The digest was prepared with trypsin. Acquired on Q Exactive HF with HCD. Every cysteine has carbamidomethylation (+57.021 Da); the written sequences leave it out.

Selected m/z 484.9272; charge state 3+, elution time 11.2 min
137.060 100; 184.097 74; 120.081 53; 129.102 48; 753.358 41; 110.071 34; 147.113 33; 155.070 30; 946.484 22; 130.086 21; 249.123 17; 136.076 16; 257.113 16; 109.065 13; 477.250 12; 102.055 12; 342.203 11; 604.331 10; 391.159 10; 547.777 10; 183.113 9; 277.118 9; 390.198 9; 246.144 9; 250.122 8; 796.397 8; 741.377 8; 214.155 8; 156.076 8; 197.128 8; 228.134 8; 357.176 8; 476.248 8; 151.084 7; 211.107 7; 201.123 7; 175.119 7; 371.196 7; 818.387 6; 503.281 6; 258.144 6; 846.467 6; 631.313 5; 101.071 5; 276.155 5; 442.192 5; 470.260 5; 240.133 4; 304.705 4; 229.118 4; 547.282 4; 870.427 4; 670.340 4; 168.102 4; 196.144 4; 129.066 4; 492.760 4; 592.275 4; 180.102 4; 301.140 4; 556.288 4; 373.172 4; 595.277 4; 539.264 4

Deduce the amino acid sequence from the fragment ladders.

The 3+ precursor ion, m/z 484.9272, has neutral mass 1451.760 Da.

y series, C-terminal residue first, counted from water plus a proton (19.018):
y1 147.113: +128.095 = K
y2 276.155: +129.042 = E
y3 390.198: +114.043 = N
y4 503.281: +113.083 = L/I
y5 604.331: +101.050 = T
y6 741.377: +137.046 = H
y7 870.427: +129.050 = E
Last y ion to MH+: 582.34 = residues not identified by this step

b-ion ladder, read starting at the N-terminus, from a single proton (1.007):
b(n) 342.203: +341.196 = residues not identified by this step
b(n) 470.260: +128.057 = Q

Given the precursor mass, the b ion at 470.260 and the y ion at 870.427 break bonds that are 113.09 apart: L/I

So far the sequence reads [341.196 Da]QLEHTLNEK, with masses in place of the unread parts. Read L as L or I.

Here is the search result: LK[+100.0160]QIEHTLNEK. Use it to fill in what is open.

LK[+100.0160] weighs 341.195, for the gap of 341.196.
The peptide's calculated mass is 1451.762 Da.

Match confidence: high
Peak assignments: 101.071 (immonium Q); 102.055 (immonium E); 110.071 (immonium H); 129.102 (y1-H2O); 130.086 (y1-NH3); 147.113 (y1); 258.144 (y2-H2O); 276.155 (y2); 342.203 (b2); 357.176 (int(LNE)); 371.196 (y6++); 373.172 (y3-NH3); 390.198 (y3); 470.260 (b3); 503.281 (y4); 547.282 (y9-H2O++); 547.777 (y9-NH3++); 556.288 (y9++); 604.331 (y5); 670.340 (y10++); 741.377 (y6); 870.427 (y7)